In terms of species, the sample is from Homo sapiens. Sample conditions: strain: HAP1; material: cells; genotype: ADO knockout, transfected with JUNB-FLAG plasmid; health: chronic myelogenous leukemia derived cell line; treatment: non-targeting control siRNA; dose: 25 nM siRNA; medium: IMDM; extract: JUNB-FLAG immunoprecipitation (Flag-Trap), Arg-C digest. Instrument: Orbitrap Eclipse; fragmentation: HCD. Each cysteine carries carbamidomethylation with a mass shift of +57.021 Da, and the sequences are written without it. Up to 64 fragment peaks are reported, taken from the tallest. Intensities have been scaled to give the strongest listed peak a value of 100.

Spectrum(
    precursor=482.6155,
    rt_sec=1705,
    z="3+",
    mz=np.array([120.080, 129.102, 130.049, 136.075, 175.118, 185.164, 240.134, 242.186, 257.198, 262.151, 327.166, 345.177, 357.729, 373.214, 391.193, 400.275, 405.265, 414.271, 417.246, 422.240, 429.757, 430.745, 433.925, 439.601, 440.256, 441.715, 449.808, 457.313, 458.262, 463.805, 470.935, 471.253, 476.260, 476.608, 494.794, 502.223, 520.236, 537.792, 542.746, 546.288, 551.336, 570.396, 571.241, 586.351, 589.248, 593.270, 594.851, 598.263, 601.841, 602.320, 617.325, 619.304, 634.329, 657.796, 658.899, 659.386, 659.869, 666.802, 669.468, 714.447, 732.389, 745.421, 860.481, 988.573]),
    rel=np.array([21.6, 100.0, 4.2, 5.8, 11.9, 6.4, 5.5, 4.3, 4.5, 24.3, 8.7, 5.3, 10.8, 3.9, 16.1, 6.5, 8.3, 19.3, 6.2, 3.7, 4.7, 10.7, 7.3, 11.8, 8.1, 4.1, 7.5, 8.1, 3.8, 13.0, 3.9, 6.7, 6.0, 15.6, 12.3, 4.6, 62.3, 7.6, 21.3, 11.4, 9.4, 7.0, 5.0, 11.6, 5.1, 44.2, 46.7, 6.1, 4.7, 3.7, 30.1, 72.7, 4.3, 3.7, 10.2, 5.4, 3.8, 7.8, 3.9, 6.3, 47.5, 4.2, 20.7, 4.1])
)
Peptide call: [Acetyl]-SKSLKKLVEESR [99%]
Mods: acetylation on the N-terminus; Elemental formula: C62H112N18O21; Theoretical neutral mass: 1444.8249 Da; Mass error: -0.2 ppm; Bonds covered: 11 of 11; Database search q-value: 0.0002
Annotation: 130.049 -> b1; 175.118 -> y1; 240.134 -> b2-H2O; 242.186 -> internal LK; 257.198 -> internal KK; 262.151 -> y2; 327.166 -> b3-H2O; 345.177 -> b3; 357.729 -> b6++; 391.193 -> y3; 405.265 -> b7-H2O++; 414.271 -> b7++; 430.745 -> y7++; 439.601 -> y11+++; 457.313 -> internal KSLK; 458.262 -> b4; 463.805 -> b8++; 476.608 -> precursor-H2O+++; 494.794 -> y8++; 502.223 -> y4-H2O; 520.236 -> y4; 551.336 -> y9++; 586.351 -> b5; 594.851 -> y10++; 619.304 -> y5; 658.899 -> y11++; 714.447 -> b6; 732.389 -> y6; 860.481 -> y7; 988.573 -> y8